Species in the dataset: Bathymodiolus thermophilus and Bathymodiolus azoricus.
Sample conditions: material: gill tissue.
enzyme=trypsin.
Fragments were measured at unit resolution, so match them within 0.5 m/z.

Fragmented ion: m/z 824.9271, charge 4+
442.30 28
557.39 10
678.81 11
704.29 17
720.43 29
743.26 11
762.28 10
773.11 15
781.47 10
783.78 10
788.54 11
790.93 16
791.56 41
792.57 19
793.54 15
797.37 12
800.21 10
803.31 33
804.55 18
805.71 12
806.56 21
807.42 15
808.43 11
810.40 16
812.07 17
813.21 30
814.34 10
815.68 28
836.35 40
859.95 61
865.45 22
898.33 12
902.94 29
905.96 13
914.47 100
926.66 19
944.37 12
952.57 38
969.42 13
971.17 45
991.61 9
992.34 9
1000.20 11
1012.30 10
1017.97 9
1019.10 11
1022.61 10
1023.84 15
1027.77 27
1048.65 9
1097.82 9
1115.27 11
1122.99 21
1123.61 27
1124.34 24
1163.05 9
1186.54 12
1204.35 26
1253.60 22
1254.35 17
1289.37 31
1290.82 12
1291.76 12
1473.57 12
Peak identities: y4 = 442.30; y5 = 557.39; b11²⁺ = 678.81; b6 = 704.29; y6 = 720.43; y7 = 791.56; y7 13C = 792.57; y14²⁺ = 800.21; b20³⁺ = 803.31; b21³⁺ = 836.35; b22³⁺ = 859.95; y22³⁺ = 865.45; y16²⁺ = 914.47; b24³⁺ = 952.57; y25³⁺ = 969.42; y17²⁺ = 971.17; y26³⁺ = 1023.84; y18²⁺ = 1027.77; b20²⁺ = 1204.35; b21²⁺ = 1253.60; b22²⁺ = 1289.37
What it could be:
- IDYQALKPWQLIDNNNITHEVAYDPLGR	0.99
Mods: none
Formula: C149H226N40O45
Explained intensity: 51%
Backbone bonds with an ion: 12 of 27
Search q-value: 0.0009
Neutral mass: 3295.679 Da